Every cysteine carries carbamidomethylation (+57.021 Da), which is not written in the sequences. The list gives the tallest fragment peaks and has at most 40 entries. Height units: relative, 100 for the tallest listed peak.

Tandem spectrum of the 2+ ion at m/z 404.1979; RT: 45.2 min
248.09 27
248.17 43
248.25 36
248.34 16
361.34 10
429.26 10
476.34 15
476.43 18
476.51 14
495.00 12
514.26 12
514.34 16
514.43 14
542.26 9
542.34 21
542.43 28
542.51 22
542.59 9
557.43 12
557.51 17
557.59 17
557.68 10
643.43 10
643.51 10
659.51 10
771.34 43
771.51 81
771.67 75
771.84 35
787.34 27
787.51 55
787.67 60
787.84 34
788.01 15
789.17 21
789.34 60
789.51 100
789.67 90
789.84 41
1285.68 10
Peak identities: none made
Candidate: unknown

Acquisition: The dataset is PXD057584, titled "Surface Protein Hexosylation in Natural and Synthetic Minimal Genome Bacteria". Organisms in this study: Mycoplasmoides genitalium G37 and Mycoplasma mycoides subsp. capri str. GM12. Sample conditions: strain: JCVI-Syn3A; material: membrane-enriched cell fraction; genotype: synthetic minimal genome; medium: SP4 medium with 3 mg/mL maltose; time: stationary phase; extract: trypsin/Lys-C digest, C18 cleanup. Digest: trypsin. Acquisition instrument: LTQ Orbitrap Velos Pro. MS2 resolution: low (0.5 m/z tolerance).